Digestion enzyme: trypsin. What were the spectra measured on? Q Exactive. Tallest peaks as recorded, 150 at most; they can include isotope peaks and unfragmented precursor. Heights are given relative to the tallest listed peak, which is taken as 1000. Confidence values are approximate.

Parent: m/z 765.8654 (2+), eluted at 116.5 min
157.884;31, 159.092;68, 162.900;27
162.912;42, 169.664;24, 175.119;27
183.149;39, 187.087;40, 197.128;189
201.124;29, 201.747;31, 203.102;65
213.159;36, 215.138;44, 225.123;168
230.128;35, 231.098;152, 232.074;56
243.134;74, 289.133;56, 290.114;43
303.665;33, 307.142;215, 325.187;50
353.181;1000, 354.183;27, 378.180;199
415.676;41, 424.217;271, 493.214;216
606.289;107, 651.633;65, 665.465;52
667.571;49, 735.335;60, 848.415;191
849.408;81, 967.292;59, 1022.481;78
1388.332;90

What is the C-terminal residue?
Lysine (K).

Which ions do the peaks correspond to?
197.128 = a2+, 213.159 = internal-VL, 215.138 = internal-LE-CO, 225.123 = b2+, 232.074 = internal-AC[+57.0215], 243.134 = internal-LE, 289.133 = y2-H2O+, 290.114 = y2-NH3+, 307.142 = y2+, 325.187 = a3+, 353.181 = b3+, 354.183 = b3+ iso1, 378.180 = y3+, 424.217 = b4+, 606.289 = y5+, 735.335 = y6+, 848.415 = y7+

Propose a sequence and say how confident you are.
[-17.0265]-QLQAC[+57.0215]VLEIDAC[+57.0215]K 99%

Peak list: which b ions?
b2, b3 and b4.